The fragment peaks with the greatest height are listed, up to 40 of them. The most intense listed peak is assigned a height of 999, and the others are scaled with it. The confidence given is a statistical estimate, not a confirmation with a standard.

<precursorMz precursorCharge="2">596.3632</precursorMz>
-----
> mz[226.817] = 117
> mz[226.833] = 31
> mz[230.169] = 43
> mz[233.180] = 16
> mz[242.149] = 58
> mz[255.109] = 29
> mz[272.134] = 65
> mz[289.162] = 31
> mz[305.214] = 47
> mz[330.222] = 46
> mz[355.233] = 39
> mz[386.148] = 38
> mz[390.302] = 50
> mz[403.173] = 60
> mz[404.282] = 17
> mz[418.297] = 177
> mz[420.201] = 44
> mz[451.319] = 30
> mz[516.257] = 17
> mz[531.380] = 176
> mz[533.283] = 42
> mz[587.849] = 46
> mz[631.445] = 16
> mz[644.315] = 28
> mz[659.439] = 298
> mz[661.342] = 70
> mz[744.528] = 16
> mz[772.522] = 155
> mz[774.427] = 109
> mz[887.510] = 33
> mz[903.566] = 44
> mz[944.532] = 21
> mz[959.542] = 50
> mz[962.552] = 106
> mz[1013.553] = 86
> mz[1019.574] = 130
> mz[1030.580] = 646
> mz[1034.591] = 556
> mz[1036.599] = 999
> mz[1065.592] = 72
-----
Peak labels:
659.439 → b3
418.297 → b1
531.380 → b2
772.522 → b4
774.427 → y6
661.342 → y5
272.134 → y2-NH3
403.173 → y3-NH3
390.302 → a1
305.214 → cleaved tag
587.849 → parent-NH3²⁺
420.201 → y3
903.566 → b5
533.283 → y4
355.233 → int. IQI
289.162 → y2
644.315 → y5-NH3
516.257 → y4-NH3
744.528 → a4
631.445 → a3
Top candidate: (+304.21)-LIQIMNR (prob. 90%) / (+304.21)-LLQLMNR (prob. 5%)
Modifications: a TMTpro tag on the N-terminus
Elemental formula: C46[13C]7H95N13[15N]2O13S
Error: -1.0 ppm
Bond coverage: 5 of 6
Source protein: Hemerythrin-like domain-containing protein (Bd3532, Q6MHK9)
Protein positions: 27-33
Order not shown by the fragments: N6-R7

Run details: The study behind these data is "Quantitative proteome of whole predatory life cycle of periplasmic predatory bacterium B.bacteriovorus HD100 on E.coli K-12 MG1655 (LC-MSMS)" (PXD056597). This one is from Bdellovibrio bacteriovorus HD100. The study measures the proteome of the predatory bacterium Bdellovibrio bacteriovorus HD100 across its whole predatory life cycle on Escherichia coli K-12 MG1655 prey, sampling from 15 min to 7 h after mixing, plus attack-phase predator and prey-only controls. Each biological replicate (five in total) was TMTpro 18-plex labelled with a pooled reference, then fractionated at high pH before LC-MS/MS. Sample details: strain: HD100 and K-12 MG1655; material: cell pellet; genotype: wild type; medium: Ca/HEPES buffer. The peptides result from digestion with trypsin. Instrument used: Orbitrap Fusion Lumos.